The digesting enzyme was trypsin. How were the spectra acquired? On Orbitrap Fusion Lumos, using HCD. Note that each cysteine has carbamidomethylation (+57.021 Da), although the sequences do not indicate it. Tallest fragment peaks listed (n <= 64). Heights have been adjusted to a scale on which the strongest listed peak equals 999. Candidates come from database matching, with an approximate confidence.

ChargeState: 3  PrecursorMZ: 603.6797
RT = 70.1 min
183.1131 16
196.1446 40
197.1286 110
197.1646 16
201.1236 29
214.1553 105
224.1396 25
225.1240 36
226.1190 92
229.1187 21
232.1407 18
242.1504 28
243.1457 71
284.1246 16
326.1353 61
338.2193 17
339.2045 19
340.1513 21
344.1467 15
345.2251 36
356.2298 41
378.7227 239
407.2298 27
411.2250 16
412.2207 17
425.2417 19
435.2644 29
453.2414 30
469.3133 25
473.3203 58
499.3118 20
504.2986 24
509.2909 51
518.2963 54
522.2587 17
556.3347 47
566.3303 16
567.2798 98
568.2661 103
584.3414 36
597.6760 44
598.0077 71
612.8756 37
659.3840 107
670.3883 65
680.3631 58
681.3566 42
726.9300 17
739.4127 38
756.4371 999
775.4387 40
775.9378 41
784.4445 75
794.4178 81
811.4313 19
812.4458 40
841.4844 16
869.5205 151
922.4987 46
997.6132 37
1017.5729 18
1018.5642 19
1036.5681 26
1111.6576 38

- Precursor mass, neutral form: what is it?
  1808.017 Da [(m/z − 1.00728) × 3].

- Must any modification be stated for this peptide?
  Yes, formylation on S3.

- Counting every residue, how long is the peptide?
  The peptide is 16 residues long.

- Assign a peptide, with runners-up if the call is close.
  #1 QLS(fo)LDINKLPGEKLGR: 0.90

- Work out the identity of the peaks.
  756.4371 y7
378.7227 y7^2
869.5205 y8
659.3840 y6
214.1553 a2
568.2661 b5-NH3
567.2798 b5-H2O
784.4445 y14^2
243.1457 int(NK)
598.0077 precursor-NH3^3
670.3883 y12^2
326.1353 int(S(fo)LD-H2O)
680.3631 b6-H2O
473.3203 y4
518.2963 b9-H2O^2
556.3347 y10^2
922.4987 b8-H2O
597.6760 precursor-H2O^3
356.2298 int(INK)
775.9378 y14-NH3^2
775.4387 y14-H2O^2
739.4127 y7-NH3
1111.6576 y10
612.8756 y11^2
997.6132 y9
225.1240 b2-NH3
345.2251 y3
435.2644 y8^2
201.1236 int(LS(fo)-CO)
242.1504 b2
1036.5681 b9-NH3
469.3133 int(INKL)
224.1396 b2-H2O
229.1187 int(LS(fo))
340.1513 b3-NH3
499.3118 y9^2
232.1407 y2
412.2207 int(PGEK)
726.9300 y13^2
284.1246 int(PGE)
344.1467 int(S(fo)LD)